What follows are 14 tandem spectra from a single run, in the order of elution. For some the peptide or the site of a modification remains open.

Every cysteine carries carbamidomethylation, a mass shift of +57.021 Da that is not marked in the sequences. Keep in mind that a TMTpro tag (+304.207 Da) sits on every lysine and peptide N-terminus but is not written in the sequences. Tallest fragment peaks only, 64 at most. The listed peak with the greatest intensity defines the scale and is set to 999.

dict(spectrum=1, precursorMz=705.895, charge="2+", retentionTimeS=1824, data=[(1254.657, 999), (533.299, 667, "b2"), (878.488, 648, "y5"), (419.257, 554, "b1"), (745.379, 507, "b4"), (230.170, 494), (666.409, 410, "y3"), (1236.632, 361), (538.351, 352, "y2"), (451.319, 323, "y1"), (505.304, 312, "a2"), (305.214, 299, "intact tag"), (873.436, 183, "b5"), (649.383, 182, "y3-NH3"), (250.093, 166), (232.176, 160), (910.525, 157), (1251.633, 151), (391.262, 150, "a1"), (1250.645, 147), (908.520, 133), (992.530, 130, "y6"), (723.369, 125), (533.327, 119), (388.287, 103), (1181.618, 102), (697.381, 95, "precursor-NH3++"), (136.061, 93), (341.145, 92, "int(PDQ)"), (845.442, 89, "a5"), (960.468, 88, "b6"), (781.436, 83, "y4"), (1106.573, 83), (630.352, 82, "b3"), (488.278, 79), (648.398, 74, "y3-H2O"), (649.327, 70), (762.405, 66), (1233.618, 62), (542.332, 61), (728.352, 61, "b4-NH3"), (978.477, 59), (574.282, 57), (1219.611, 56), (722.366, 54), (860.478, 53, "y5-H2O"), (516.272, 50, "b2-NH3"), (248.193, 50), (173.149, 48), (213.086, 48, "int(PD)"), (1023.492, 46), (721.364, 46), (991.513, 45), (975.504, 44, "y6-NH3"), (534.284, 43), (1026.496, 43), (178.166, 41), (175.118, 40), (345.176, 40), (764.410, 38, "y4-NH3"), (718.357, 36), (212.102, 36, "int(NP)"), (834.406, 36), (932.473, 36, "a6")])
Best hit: NNPDQSK
Certainty: 0.99
Elemental formula: C47[13C]14H101N13[15N]4O20
Explained intensity: 56%
Measured neutral mass: 1409.775 Da

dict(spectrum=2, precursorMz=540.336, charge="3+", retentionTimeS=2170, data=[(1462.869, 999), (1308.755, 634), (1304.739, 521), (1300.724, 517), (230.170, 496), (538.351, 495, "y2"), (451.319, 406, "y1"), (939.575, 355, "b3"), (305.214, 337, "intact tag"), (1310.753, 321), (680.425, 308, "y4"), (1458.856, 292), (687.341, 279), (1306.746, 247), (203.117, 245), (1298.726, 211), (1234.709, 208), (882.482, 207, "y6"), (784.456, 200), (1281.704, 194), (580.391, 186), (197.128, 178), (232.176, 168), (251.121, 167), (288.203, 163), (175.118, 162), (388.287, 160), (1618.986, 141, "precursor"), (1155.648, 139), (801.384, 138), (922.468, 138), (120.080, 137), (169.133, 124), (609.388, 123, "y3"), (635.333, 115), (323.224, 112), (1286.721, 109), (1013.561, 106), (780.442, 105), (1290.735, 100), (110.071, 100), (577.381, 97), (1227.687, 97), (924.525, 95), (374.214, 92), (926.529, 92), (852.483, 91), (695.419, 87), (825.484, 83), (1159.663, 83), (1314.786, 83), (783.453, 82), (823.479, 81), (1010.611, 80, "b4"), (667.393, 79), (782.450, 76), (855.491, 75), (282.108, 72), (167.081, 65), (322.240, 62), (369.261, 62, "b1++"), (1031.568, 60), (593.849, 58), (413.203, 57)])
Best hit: KSDAASK
Certainty: 0.99
Elemental formula: C52[13C]21H126N12[15N]6O21
Explained intensity: 21%
Measured neutral mass: 1617.986 Da

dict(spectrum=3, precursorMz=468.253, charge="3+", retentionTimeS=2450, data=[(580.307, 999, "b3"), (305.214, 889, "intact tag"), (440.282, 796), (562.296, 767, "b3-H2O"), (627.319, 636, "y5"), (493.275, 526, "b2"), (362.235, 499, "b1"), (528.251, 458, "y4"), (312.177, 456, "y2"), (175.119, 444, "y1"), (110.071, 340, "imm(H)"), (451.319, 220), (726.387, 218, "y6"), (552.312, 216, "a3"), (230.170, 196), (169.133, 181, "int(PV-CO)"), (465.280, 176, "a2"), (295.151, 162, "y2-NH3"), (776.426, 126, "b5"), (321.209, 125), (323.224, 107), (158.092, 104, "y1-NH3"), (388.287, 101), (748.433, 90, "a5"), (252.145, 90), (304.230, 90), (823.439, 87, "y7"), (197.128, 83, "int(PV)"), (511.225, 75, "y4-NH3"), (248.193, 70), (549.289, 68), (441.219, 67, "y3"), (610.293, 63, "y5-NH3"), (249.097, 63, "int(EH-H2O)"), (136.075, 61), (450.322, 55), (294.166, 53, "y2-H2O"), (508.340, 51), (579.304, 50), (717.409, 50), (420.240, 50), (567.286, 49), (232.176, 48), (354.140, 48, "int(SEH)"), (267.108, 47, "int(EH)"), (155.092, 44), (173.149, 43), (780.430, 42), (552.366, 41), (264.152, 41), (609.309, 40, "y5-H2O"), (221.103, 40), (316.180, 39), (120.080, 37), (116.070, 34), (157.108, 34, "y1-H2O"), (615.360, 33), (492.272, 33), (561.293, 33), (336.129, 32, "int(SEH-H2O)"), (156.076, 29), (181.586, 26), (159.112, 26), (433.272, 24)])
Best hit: GMSPVVSEHR
Certainty: 0.99
Elemental formula: C53[13C]7H100N16[15N]2O18S
Explained intensity: 74%
Measured neutral mass: 1401.737 Da

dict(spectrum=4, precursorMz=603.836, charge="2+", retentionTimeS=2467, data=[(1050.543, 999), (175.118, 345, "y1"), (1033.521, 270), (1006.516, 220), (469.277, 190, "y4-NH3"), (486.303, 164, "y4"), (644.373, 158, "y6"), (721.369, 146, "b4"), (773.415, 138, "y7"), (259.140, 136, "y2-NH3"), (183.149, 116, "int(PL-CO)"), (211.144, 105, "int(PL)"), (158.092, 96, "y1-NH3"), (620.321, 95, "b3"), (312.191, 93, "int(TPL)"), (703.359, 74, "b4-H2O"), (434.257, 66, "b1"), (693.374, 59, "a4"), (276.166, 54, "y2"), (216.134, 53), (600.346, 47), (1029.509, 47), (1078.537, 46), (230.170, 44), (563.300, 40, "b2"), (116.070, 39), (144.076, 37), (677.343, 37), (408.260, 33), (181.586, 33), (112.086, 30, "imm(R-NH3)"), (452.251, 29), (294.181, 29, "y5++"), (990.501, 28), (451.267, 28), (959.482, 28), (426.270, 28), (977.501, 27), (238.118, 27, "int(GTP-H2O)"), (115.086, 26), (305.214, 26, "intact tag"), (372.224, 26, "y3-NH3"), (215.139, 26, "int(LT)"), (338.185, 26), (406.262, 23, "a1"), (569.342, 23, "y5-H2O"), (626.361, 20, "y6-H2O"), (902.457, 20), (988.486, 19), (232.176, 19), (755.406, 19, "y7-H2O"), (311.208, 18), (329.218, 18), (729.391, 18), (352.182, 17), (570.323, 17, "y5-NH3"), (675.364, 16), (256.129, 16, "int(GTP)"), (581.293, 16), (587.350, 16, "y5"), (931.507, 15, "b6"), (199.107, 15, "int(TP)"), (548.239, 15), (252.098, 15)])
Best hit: EEGTPLTR
Certainty: 0.99
Elemental formula: C45[13C]7H88N12[15N]2O18
Explained intensity: 51%
Measured neutral mass: 1205.657 Da

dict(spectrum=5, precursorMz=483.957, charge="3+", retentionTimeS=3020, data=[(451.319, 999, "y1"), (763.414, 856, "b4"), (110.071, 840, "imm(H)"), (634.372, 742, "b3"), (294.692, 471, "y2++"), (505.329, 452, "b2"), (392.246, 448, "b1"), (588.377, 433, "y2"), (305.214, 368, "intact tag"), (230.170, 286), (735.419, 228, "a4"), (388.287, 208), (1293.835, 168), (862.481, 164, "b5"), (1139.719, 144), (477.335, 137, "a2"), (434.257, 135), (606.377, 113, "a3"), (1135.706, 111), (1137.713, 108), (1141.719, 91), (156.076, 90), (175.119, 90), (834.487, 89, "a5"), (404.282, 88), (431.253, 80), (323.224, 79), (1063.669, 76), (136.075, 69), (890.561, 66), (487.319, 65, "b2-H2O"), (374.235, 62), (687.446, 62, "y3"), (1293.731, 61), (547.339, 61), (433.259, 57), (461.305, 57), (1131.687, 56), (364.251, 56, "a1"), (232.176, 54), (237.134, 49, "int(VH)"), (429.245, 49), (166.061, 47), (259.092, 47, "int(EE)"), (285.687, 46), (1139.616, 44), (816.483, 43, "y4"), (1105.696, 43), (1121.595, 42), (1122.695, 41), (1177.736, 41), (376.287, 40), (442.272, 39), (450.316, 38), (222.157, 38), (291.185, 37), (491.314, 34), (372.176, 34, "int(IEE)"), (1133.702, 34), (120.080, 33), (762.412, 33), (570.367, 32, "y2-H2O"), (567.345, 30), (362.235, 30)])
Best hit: SIEEVHK
Certainty: 0.99
Elemental formula: C52[13C]14H110N12[15N]4O19
Explained intensity: 69%
Measured neutral mass: 1448.849 Da

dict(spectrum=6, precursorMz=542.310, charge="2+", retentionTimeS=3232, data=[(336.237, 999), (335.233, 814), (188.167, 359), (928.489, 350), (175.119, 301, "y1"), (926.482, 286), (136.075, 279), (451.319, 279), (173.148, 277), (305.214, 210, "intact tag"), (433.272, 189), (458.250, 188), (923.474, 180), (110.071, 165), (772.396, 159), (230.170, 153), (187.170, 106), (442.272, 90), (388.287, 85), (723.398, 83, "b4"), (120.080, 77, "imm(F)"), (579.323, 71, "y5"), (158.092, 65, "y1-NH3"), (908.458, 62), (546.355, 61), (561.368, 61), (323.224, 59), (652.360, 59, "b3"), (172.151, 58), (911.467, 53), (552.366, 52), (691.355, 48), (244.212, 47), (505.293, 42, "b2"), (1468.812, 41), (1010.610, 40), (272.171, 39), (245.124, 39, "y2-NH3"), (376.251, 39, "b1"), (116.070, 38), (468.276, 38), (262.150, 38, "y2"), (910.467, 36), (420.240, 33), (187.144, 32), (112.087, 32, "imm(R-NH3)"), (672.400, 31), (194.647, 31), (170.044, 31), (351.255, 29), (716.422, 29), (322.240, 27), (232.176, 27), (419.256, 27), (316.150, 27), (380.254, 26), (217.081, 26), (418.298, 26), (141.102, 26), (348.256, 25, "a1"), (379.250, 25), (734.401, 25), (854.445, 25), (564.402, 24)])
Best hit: AEFAVSR
Certainty: 0.90
Elemental formula: C42[13C]7H79N11[15N]2O14
Explained intensity: 15%
Measured neutral mass: 1082.605 Da

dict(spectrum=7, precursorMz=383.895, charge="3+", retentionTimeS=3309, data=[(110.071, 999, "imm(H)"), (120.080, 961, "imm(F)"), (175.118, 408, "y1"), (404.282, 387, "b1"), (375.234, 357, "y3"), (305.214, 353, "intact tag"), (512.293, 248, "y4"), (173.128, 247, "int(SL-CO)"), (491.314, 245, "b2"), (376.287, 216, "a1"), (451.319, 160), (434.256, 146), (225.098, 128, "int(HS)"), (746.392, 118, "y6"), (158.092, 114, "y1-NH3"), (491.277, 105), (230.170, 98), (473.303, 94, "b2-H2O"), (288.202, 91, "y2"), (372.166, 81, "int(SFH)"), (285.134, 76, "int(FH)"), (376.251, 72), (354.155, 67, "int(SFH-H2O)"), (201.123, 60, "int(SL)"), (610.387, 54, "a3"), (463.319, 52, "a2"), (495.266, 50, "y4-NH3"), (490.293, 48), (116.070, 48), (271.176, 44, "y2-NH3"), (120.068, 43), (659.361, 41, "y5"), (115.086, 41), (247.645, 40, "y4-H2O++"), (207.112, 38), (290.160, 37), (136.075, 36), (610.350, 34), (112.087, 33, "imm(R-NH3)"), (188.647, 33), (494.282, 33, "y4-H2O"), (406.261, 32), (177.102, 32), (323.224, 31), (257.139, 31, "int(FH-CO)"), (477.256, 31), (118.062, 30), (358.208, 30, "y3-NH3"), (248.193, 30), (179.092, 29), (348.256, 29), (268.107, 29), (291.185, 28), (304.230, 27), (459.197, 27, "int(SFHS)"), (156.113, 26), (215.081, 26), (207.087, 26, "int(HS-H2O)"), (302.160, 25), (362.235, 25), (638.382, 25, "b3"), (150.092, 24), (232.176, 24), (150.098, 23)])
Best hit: VSFHSLR
Certainty: 0.99
Elemental formula: C46[13C]7H85N13[15N]2O13
Explained intensity: 80%
Measured neutral mass: 1148.663 Da

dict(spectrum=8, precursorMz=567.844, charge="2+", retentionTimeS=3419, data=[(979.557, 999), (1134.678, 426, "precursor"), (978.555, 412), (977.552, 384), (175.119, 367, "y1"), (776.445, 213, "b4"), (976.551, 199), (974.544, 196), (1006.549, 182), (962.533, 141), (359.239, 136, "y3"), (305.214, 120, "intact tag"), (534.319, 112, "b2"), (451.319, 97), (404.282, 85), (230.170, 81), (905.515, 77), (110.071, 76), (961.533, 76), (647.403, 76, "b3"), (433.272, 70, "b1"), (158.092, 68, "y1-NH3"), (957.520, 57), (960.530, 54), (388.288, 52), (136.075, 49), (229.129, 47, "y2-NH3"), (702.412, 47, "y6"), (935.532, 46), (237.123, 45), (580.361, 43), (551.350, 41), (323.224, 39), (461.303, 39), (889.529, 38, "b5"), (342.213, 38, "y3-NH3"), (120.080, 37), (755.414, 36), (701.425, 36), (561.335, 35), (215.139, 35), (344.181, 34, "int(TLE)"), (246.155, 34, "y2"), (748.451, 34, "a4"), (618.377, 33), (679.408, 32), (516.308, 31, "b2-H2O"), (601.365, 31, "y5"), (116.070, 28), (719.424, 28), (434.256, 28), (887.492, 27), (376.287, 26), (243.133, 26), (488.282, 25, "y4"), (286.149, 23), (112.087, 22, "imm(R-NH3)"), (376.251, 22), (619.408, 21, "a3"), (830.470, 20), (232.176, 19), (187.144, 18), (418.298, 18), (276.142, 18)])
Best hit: QTLELAR
Certainty: 0.60
Alternative assignments: QTLEIAR (prob. 0.40)
The sequence fits with Ile and with Leu.
Measured neutral mass: 1133.673 Da

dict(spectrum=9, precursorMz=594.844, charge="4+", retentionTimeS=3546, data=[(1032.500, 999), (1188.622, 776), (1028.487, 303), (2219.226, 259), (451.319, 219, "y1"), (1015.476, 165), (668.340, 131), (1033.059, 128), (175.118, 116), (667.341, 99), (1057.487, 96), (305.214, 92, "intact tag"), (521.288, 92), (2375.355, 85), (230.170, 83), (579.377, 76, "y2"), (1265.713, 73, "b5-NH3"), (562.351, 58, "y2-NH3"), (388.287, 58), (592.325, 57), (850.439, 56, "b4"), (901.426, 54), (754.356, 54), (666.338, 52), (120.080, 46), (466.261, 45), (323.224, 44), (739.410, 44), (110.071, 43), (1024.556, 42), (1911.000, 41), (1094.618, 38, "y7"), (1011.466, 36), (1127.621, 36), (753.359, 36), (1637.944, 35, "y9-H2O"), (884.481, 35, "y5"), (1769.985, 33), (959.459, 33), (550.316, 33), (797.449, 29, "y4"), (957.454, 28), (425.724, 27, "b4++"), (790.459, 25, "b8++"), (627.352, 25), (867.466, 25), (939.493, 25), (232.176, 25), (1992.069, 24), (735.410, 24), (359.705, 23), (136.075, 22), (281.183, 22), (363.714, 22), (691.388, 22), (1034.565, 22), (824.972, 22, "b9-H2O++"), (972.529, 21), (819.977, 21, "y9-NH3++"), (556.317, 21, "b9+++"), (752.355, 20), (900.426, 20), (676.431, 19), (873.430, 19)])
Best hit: RMEEKPLSSMQK
Certainty: 0.90
Elemental formula: C84[13C]21H181N21[15N]6O29S2
Explained intensity: 15%
Measured neutral mass: 2375.347 Da

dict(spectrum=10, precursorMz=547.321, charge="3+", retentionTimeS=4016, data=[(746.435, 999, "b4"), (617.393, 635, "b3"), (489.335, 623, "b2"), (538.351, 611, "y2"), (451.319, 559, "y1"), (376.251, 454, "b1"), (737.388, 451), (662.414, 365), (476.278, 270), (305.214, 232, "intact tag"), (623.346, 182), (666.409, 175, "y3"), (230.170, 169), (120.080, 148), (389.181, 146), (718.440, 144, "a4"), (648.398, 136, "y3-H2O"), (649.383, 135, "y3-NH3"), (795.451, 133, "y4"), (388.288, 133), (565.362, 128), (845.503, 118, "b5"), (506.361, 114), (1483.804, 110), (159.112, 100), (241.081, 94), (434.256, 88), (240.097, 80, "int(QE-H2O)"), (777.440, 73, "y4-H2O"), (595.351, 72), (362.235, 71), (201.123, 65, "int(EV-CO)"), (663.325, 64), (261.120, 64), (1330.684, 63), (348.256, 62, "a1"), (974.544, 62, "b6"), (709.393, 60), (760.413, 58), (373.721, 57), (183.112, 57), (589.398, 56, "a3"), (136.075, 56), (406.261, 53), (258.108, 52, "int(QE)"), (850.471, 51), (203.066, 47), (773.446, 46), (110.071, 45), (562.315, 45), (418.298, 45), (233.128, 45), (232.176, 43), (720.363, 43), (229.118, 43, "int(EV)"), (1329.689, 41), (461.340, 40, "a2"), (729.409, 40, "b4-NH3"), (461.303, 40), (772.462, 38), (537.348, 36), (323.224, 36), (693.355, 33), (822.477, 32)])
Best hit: ALQEVEQSK
Certainty: 0.99
Elemental formula: C59[13C]14H124N14[15N]4O23
Explained intensity: 59%
Measured neutral mass: 1638.941 Da

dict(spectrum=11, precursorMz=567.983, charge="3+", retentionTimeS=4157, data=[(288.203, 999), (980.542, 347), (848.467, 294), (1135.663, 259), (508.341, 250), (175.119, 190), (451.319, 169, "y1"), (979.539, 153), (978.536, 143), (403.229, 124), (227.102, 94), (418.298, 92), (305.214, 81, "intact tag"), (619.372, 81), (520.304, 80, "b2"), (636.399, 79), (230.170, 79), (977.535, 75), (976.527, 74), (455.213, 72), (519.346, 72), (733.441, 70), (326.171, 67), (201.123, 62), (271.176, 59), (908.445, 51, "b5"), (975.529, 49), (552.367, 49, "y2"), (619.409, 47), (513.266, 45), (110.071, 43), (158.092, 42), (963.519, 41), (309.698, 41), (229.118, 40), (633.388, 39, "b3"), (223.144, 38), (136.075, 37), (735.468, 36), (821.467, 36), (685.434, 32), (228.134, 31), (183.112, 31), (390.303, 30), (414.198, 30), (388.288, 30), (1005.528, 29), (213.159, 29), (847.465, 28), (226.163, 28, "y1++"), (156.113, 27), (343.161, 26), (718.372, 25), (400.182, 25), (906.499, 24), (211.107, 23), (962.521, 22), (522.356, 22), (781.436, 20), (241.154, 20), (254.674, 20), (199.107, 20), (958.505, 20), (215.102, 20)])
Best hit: SQLCDLETK
Certainty: 0.90
Elemental formula: C60[13C]14H126N14[15N]4O24S
Explained intensity: 9%
Measured neutral mass: 1700.927 Da

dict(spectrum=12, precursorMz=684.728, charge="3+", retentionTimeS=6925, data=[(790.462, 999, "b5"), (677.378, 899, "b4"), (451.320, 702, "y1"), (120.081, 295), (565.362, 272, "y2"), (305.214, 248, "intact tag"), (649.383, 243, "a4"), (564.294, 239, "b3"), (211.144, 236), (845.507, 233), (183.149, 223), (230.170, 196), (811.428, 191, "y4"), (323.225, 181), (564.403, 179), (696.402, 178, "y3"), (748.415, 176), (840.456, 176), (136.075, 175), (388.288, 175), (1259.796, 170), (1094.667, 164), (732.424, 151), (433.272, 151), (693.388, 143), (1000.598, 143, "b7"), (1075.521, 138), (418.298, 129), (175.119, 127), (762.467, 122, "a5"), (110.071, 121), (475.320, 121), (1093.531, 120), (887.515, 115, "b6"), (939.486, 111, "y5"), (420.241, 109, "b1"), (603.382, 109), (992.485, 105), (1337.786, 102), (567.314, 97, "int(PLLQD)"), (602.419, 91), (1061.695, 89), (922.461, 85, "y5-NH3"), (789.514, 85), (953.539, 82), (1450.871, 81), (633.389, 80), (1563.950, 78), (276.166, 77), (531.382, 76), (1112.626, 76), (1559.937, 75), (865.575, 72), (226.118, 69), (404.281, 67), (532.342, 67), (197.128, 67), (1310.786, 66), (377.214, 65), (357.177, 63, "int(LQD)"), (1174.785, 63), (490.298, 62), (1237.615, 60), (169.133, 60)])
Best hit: DSGLLPLLQDMNK
Certainty: 0.99
Elemental formula: C78[13C]14H156N18[15N]4O27S
Explained intensity: 46%
Measured neutral mass: 2051.162 Da

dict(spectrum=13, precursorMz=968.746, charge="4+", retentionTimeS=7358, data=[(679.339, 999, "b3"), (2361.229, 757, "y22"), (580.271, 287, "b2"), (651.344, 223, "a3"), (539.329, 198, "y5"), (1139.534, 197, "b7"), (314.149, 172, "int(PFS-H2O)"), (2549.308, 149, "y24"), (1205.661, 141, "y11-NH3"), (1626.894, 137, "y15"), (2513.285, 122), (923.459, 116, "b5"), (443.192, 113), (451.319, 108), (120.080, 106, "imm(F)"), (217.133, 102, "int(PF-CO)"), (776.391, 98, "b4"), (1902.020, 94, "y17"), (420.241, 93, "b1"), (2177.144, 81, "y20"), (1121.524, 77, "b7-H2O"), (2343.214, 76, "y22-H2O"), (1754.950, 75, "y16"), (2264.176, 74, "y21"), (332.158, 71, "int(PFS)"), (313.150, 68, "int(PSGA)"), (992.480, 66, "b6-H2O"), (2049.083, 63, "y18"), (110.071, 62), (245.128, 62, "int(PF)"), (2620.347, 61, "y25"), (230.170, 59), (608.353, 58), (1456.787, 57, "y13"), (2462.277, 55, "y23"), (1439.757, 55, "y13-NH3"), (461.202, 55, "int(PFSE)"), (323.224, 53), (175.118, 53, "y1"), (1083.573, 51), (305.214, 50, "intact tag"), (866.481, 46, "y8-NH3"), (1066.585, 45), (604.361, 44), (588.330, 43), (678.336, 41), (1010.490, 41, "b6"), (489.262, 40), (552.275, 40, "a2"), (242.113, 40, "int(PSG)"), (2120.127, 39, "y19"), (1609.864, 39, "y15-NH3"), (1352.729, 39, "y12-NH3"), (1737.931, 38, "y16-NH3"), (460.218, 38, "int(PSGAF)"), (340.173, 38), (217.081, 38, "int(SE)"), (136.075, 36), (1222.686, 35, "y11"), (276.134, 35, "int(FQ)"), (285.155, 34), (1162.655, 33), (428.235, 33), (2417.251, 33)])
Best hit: DCVPFSELASTPSGAFFQGISFPEISTRPPLGR
Certainty: 0.99
Elemental formula: C169[13C]7H268N42[15N]2O52S
Explained intensity: 84%
Measured neutral mass: 3870.955 Da

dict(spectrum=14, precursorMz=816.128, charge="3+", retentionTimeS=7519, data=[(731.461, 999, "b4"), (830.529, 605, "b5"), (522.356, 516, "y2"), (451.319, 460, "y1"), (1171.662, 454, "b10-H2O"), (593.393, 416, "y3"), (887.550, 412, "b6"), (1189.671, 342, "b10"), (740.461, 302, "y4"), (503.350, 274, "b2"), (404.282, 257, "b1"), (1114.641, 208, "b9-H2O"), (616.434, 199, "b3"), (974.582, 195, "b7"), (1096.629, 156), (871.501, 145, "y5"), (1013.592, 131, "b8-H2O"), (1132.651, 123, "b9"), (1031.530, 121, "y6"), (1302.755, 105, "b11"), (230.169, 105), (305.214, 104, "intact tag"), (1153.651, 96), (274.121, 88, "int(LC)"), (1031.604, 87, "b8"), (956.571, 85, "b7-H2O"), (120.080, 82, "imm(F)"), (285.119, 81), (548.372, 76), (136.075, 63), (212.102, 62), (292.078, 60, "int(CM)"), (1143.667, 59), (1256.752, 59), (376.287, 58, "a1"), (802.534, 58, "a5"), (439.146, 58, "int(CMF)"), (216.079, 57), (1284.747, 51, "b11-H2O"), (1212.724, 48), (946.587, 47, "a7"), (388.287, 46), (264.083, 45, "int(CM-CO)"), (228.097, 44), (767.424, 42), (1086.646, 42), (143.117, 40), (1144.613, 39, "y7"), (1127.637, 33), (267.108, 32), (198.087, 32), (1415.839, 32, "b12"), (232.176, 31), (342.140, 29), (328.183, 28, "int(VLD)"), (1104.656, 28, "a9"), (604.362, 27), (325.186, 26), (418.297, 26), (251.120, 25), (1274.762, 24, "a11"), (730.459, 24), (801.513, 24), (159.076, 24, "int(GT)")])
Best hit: VVLDVGSGTGILCMFAAK
Certainty: 0.99
Elemental formula: C97[13C]14H186N22[15N]4O30S2
Explained intensity: 84%
Measured neutral mass: 2445.362 Da

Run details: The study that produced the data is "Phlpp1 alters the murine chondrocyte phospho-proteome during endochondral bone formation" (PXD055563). Biological source: Mus musculus. Sample conditions: material: chondrocytes; extract: total protein (unenriched); fraction: 12. Proteolysis was carried out with trypsin. Note that the instrument was Orbitrap Fusion Lumos.